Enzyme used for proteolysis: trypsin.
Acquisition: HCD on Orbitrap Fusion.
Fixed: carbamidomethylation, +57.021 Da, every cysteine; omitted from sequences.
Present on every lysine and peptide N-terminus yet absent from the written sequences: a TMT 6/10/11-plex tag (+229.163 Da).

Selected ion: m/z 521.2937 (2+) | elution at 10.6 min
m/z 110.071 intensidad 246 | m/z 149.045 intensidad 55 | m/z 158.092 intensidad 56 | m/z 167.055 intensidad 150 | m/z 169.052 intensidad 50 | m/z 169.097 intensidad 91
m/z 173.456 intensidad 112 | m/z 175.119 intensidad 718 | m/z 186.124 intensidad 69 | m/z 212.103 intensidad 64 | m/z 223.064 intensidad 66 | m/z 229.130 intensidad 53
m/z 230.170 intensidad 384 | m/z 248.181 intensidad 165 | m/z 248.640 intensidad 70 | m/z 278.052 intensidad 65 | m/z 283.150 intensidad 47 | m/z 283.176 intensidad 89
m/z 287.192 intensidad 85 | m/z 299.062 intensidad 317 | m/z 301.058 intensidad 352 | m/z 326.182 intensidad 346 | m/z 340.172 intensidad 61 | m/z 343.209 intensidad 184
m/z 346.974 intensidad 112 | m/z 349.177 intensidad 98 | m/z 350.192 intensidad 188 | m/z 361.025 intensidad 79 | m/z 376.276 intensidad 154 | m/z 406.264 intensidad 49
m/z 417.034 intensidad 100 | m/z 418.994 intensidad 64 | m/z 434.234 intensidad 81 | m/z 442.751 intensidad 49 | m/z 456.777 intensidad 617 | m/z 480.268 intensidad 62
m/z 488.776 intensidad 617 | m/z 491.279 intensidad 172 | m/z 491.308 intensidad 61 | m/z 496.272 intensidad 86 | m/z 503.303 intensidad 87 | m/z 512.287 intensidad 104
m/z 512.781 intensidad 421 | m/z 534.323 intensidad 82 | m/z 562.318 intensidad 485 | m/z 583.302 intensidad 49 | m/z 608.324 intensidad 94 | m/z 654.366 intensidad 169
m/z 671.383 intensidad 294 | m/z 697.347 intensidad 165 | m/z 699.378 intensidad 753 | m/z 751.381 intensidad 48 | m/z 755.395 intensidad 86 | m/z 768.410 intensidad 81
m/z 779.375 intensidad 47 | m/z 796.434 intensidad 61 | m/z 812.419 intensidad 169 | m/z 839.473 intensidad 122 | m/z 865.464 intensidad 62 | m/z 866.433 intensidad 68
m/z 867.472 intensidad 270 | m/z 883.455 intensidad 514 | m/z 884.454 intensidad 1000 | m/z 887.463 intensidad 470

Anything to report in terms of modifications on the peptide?
The answer is no.

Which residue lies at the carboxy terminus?
Arginine [R].

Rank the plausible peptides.
GFGAHPAR [very high]

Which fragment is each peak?
- 699.38: b5
- 175.12: y1
- 562.32: b4
- 512.78: precursor-NH3 2+
- 230.17: intact tag
- 326.18: y3-NH3
- 671.38: a5
- 867.47: b7
- 110.07: imm. H
- 350.19: b5 2+
- 343.21: y3
- 491.28: b3
- 839.47: a7
- 512.29: precursor-H2O 2+
- 608.32: y6
- 755.40: y7
- 287.19: b1
- 534.32: a4
- 434.23: b7 2+
- 480.27: y4
- 796.43: b6
- 158.09: y1-NH3
- 229.13: y2-NH3
- 406.26: a2
Probably co-isolated: EHSNPNYDK/3 at m/z 521.27, with y1 376.28, b2 496.27, b3 583.30, y3 654.37, b4 697.35, y4 768.41, y5 865.46